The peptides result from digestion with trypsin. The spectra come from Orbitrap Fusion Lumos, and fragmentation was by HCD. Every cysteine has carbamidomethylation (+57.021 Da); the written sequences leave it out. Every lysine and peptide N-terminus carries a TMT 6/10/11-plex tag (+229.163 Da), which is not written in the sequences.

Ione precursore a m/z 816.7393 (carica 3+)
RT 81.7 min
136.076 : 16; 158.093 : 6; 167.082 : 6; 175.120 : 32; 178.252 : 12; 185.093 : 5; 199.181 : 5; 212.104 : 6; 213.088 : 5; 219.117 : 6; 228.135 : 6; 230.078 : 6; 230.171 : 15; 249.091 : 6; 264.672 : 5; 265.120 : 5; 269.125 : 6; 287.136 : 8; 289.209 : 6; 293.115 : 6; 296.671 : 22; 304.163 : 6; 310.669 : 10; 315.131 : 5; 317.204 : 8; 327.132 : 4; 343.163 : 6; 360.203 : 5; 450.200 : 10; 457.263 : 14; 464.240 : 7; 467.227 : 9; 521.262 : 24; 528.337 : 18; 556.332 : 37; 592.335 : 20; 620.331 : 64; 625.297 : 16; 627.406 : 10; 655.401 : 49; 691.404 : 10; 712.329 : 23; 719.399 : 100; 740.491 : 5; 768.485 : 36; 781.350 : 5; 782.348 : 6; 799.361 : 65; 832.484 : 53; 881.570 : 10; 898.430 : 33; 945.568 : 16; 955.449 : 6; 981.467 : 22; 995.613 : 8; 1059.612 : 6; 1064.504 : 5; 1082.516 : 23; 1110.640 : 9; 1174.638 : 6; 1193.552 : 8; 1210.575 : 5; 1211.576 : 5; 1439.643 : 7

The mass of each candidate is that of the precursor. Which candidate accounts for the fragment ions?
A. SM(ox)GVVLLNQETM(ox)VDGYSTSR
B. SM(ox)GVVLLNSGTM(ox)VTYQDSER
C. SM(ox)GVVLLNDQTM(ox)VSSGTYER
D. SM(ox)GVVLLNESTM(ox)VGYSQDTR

Choose C, SM(ox)GVVLLNDQTM(ox)VSSGTYER. In terms of matched b and y ions, the counts are 9 for A, 10 for B, 16 for C and 9 for D.

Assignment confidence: high
Ion assignments: 719.399 is b5, 799.361 is y7, 620.331 is b4, 832.484 is b6, 655.401 is b5-64, 556.332 is b4-64, 768.485 is b6-64, 898.430 is y8, 175.120 is y1, 521.262 is b3, 712.329 is y6, 1082.516 is y10-64, 981.467 is y9-64, 592.335 is a4, 136.076 is immonium Y, 945.568 is b7, 625.297 is y5, 230.171 is whole tag, 457.263 is b3-64, 691.404 is a5, 881.570 is b7-64, 450.200 is y3-17, 467.227 is y3, 1110.640 is b9-64, 287.136 is y2-17, 995.613 is b8-64, 317.204 is b1, 1439.643 is y13-64, 464.240 is b2, 228.135 is int LN, 1059.612 is b8, 343.163 is int LND, 293.115 is int YE, 1174.638 is b9, 249.091 is int TM(ox), 304.163 is y2, 289.209 is a1, 158.093 is y1-17, 230.078 is int ND, 1211.576 is y11-64 13C, 1210.575 is y11-64, 781.350 is y7-18, 265.120 is int TY